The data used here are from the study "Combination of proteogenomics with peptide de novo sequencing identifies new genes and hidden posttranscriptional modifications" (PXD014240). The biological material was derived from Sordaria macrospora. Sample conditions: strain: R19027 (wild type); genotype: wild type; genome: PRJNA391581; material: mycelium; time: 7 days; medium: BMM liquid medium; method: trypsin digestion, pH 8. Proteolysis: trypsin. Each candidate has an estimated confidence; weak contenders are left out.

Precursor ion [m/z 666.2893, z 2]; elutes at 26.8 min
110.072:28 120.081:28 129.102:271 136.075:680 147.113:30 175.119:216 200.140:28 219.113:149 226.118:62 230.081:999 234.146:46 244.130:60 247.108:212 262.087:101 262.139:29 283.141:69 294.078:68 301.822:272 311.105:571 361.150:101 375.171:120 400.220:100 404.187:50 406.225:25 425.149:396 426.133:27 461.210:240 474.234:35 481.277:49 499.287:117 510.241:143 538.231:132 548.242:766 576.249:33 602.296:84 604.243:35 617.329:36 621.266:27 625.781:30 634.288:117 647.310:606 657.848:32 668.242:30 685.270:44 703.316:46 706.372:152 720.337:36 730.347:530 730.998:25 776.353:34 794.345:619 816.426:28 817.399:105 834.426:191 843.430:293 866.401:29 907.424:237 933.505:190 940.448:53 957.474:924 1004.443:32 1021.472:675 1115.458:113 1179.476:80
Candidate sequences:
1. YM(+15.99)NLM(+15.99)VSGGGDR (confident)
Calculated mass: 1330.5646 Da | Explained intensity: 69% | Bond coverage: 8 of 11 | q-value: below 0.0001 | Protein match: DUF7909 domain-containing protein (SMACR_04685, A0A8S8ZVD0) | Residues: 48-59 | Residues whose order the peaks leave open: Y1-M2, G9-D11
Fragment matches:
imm. Y 136.075
y1 175.119
internal VSG-H2O 226.118
internal VSG 244.130
b2-CH4SO 247.108
internal M(+15.99)N 262.087
b2 311.105
b3-CH4SO 361.150
internal M(+15.99)NL 375.171
y4 404.187
b3 425.149
y5 461.210
b4-CH4SO 474.234
a4 510.241
b4 538.231
y6 548.242
y11-NH3(2+) 576.249
b5-CH4SO 621.266
prec-CH4SO(2+) 634.288
y7 647.310
b5-NH3 668.242
b5 685.270
b6-CH4SO 720.337
y8-CH4SO 730.347
y8 794.345
y9-CH4SO 843.430
y9 907.424
y10-CH4SO 957.474
y10-NH3 1004.443
y10 1021.472